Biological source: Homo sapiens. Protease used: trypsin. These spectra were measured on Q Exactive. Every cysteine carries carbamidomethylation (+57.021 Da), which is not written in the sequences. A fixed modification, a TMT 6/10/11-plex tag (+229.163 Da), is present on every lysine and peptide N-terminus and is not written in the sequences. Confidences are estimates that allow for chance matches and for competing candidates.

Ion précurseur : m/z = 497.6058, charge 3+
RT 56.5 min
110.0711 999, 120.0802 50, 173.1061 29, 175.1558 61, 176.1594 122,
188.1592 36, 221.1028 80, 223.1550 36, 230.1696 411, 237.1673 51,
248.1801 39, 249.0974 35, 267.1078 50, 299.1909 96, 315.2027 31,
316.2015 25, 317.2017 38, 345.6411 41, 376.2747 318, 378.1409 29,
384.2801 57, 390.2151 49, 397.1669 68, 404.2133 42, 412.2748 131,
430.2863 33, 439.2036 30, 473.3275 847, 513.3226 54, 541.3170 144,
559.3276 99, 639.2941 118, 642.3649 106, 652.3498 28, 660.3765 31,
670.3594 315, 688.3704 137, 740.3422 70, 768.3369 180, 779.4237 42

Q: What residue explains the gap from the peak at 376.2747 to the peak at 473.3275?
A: Gap of 97.0528 observed, consistent with residue mass 97.0528 for proline (P).

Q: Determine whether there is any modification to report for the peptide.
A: Yes, the peptide has phosphorylation on S1.

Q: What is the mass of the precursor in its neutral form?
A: 1489.796 Da, the result of (m/z minus 1.00728) times 3.

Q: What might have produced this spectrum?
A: S(+79.97)IEEHLPK
Confidence: 0.99

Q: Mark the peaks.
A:
mz,ion
110.0711,immonium H
230.1696,cleaved tag
237.1673,y2^2
249.0974,internal EH-18
267.1078,internal EH
376.2747,y1
397.1669,b1
404.2133,b5-98^2
412.2748,b2-98
473.3275,y2
541.3170,b3-98
639.2941,b3
670.3594,b4-98
740.3422,a4
768.3369,b4

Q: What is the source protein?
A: Protein dispatched homolog 1 (DISP1, Q96F81), residues 1380 to 1387.

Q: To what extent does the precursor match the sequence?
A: The calculated value is m/z 497.6055, and the resulting error is +0.6 ppm.

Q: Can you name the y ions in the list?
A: y1 and y2.

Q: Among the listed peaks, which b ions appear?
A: b1, b3 and b4.